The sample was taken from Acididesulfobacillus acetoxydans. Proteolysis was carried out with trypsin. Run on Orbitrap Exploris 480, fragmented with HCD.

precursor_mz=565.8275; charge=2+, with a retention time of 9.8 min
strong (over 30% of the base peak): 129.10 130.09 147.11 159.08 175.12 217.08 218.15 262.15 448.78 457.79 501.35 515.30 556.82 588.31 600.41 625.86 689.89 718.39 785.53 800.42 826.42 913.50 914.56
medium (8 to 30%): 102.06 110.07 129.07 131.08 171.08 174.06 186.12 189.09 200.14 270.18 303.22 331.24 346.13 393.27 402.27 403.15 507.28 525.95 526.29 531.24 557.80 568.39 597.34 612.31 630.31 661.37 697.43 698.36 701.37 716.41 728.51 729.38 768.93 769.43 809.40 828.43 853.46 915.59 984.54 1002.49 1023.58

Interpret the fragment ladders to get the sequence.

In neutral form, the 2+ precursor at m/z 565.8275 has a mass of 1129.640 Da.

y series, reading in from the C-terminus, initial value water plus a proton (19.018):
y1 147.11: +128.09 = K
y2 218.15: +71.04 = A
y3 331.24: +113.09 = L/I
y4 402.27: +71.03 = A
y5 501.35: +99.08 = V
y6 600.41: +99.06 = V
y7 728.51: +128.10 = K
y8 785.53: +57.02 = G
y9 914.56: +129.03 = E
Whole peptide (MH+) minus the last y ion: 216.09 = a gap that fits C + L/I, or D + T, or E + S (order open)

From the N-terminus, the b series, with one proton (1.007) as its origin:
b2 217.08: +216.07 = a gap that fits D + T, or E + S (order open)
b3 346.13: +129.05 = E
b4 403.15: +57.02 = G
b5 531.24: +128.09 = K
b6 630.31: +99.07 = V
b7 729.38: +99.07 = V
b8 800.42: +71.04 = A
b9 913.50: +113.08 = L/I
b10 984.54: +71.04 = A
The gap from the last b ion to the whole peptide (MH+, less water) is 128.10, which corresponds to K

Partial sequence: {216.07}EGKVVALAK. Mass does not tell L from I, so L stands for either.

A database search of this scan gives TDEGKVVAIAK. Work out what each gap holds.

216.07 Da is TD, whose residues add up to 216.075.
The peptide's calculated mass is 1129.634 Da.

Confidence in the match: 0.99
Matched peaks: 147.11 (y1), 218.15 (y2), 331.24 (y3), 402.27 (y4), 501.35 (y5), 600.41 (y6), 728.51 (y7), 785.53 (y8), 393.27 (y8^2), 914.56 (y9), 457.79 (y9^2), 515.30 (y10^2), 217.08 (b2), 346.13 (b3), 403.15 (b4), 531.24 (b5), 630.31 (b6), 729.38 (b7), 800.42 (b8), 913.50 (b9), 984.54 (b10), 129.10 (y1-H2O), 130.09 (y1-NH3), 200.14 (y2-H2O), 448.78 (y9-H2O^2), 612.31 (b6-H2O), 189.09 (a2), 556.82 (precursor-H2O^2), 186.12 (internal GK), 270.18 (internal VVA), 102.06 (immonium E)
Likely interfering peptide: TGTGGAGGLGLHKAENVR (3+), giving 159.08 (b2), 175.12 (y1), 588.31 (y5), 716.41 (y6), 853.46 (y7), 1023.58 (y9)